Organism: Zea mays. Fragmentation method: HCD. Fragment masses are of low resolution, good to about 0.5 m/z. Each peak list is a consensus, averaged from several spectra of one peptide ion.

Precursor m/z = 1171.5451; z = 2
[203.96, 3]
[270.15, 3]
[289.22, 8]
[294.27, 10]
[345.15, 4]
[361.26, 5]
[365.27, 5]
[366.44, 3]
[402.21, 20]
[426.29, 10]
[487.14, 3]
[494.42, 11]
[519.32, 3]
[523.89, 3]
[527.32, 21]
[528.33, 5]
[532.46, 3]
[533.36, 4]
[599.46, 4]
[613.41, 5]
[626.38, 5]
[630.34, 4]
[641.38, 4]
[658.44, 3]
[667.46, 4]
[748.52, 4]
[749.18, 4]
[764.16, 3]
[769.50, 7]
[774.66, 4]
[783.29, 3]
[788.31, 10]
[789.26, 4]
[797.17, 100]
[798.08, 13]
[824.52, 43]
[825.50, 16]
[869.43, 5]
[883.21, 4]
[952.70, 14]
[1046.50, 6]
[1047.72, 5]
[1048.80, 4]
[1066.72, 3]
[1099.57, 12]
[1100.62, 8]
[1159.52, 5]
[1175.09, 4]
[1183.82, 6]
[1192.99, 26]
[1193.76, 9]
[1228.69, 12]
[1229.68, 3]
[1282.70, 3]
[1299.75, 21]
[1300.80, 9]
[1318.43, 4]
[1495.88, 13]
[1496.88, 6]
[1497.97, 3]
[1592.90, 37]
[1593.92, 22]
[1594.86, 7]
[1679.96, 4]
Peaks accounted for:
| m/z | ion |
|---|---|
| 289.22 | y3 |
| 426.29 | y4 |
| 527.32 | y5 |
| 626.38 | y6 |
| 824.52 | y8 |
| 952.70 | y9 |
| 1099.57 | y10 |
| 1228.69 | y11 |
| 1299.75 | y12 |
| 1495.88 | y14 |
| 748.52 | y14^2+ |
| 1592.90 | y15 |
| 797.17 | y15^2+ |
| 1679.96 | y16 |
| 1282.70 | y12-NH3 |
| 641.38 | y12-H2O^2+ |
| 528.33 | y5 M+1 |
| 825.50 | y8 M+1 |
| 1100.62 | y10 M+1 |
| 1229.68 | y11 M+1 |
| 1300.80 | y12 M+1 |
| 1496.88 | y14 M+1 |
| 1593.92 | y15 M+1 |
Plausible peptides: {"SSAGGMDGSPPVAEFQPTVTHGGR": 0.99}
Modified residues: none; Calculated mass: 2341.0757 Da; Explained intensity: 61%